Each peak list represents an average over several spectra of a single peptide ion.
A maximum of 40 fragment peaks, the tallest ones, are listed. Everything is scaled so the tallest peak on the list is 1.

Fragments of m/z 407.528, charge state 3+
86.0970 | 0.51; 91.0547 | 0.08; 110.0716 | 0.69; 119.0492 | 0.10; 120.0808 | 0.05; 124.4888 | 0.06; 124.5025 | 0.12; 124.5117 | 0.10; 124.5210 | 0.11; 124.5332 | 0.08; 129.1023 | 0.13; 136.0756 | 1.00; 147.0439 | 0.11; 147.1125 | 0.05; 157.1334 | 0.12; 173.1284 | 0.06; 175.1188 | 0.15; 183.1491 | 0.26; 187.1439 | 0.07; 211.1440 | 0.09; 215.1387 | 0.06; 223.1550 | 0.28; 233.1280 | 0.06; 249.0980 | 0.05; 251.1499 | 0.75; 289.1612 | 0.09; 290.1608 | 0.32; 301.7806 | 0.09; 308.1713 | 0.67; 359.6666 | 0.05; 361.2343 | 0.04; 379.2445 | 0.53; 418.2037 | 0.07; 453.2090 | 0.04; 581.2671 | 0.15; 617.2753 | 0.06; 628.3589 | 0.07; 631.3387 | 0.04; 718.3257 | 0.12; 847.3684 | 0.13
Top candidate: YPIEHYENR
Confidence: near certain
Other possibilities: none found
Molecular formula: C55H77N15O17
Theoretical neutral mass: 1219.5622 Da
Cleavages seen: 6 of 8
Species: Escherichia coli
Order not shown by the fragments: Y1-I3
Peak assignments: 175.1188 is y1, 289.1612 is y2, 418.2037 is y3, 581.2671 is y4, 718.3257 is y5, 359.6666 is y5++, 847.3684 is y6, 233.1280 is a2, 86.0970 is L/I immonium, 110.0716 is H immonium, 136.0756 is Y immonium

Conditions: Source organism: Escherichia coli. Method used for fragmentation: HCD.